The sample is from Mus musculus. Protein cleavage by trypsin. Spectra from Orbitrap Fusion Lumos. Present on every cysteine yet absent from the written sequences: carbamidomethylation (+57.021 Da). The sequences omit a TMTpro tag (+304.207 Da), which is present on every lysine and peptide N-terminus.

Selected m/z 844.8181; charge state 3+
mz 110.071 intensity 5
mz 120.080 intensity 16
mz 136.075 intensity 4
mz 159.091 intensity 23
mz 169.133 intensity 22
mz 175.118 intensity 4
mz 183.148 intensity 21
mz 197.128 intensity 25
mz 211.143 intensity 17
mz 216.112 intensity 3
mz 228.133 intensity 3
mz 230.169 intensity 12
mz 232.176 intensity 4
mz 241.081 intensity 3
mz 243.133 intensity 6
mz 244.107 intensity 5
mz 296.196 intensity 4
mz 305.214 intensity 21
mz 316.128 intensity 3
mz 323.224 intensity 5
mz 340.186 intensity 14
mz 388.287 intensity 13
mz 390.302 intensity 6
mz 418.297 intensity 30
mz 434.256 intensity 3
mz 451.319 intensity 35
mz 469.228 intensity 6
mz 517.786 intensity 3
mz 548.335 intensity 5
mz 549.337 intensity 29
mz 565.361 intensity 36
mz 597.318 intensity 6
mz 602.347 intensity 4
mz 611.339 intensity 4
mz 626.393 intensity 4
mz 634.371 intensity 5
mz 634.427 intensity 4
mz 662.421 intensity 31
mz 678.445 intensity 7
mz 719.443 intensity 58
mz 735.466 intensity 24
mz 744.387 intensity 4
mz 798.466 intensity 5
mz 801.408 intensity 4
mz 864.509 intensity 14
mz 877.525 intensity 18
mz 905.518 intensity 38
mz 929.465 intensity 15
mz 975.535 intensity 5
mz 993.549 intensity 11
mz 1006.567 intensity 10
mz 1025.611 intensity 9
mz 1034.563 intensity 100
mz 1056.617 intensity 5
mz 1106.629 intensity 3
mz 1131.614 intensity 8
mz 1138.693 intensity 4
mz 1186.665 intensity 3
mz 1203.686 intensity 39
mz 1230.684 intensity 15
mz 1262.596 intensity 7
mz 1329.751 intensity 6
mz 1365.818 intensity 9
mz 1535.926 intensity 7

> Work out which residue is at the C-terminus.
K = lysine.

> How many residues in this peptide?
A total of 17 residues.

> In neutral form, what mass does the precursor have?
2531.432 Da, which is the difference m/z − 1.00728 multiplied by 3.

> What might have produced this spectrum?
LMLGWEPVVPLEEGLNK
Assignment confidence: secure

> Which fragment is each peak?
451.319 = y1, 565.361 = y2, 678.445 = y3, 735.466 = y4, 864.509 = y5, 993.549 = y6, 1106.629 = y7, 1203.686 = y8, 602.347 = y8^2+, 418.297 = b1, 549.337 = b2, 662.421 = b3, 719.443 = b4, 905.518 = b5, 1034.563 = b6, 1131.614 = b7, 1230.684 = b8, 1329.751 = b9, 548.335 = y2-17, 975.535 = y6-18, 1186.665 = y8-17, 390.302 = a1, 634.427 = a3, 877.525 = a5, 1006.567 = a6, 169.133 = internal PV-28, 183.148 = internal PL-28, 197.128 = internal PV, 211.143 = internal PL, 216.112 = internal GW-28, 228.133 = internal LN, 243.133 = internal LE, 244.107 = internal GW, 296.196 = internal PVV, 316.128 = internal WE, 340.186 = internal PLE, 469.228 = internal PLEE, 159.091 = W immonium, 305.214 = tag ion